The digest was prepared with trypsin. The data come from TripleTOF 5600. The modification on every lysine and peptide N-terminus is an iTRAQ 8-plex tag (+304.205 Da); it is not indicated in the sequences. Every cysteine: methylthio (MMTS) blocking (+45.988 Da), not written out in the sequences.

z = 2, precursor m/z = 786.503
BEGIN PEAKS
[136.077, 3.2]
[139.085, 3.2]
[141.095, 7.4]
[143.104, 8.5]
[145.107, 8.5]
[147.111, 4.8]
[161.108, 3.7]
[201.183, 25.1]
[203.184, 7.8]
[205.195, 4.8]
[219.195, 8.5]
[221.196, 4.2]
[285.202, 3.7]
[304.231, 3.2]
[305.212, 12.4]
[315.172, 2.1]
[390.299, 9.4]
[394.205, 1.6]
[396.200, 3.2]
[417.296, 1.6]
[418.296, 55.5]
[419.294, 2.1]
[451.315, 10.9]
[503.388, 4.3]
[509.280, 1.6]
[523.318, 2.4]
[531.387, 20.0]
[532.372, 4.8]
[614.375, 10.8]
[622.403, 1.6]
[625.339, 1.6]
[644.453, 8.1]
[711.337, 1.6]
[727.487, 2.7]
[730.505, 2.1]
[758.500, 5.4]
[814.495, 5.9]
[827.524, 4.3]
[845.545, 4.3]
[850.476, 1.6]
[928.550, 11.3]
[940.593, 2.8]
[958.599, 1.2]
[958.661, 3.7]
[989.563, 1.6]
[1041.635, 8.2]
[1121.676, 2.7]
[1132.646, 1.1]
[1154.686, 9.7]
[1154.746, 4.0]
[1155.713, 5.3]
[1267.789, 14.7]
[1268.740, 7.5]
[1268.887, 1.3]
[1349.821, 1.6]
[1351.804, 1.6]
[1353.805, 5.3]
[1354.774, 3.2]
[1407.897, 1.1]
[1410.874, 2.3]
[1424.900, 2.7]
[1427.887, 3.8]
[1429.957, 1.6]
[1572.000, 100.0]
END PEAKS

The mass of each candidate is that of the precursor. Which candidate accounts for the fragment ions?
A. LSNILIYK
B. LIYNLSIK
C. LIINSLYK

Answer: C (LIINSLYK). Matches (b and y ions) = 6 for A, 6 for B and 12 for C.

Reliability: 0.99
Annotation: imm(Y) = 136.077 | cleaved tag = 305.212 | a1 = 390.299 | b1 = 418.296 | y1 = 451.315 | a2 = 503.388 | b2 = 531.387 | y2 = 614.375 | b3 = 644.453 | a4 = 730.505 | b4 = 758.500 | y4 = 814.495 | b5-H2O = 827.524 | b5 = 845.545 | y5 = 928.550 | y6 = 1041.635 | b7 = 1121.676 | y7 = 1154.686 | prec = 1572.000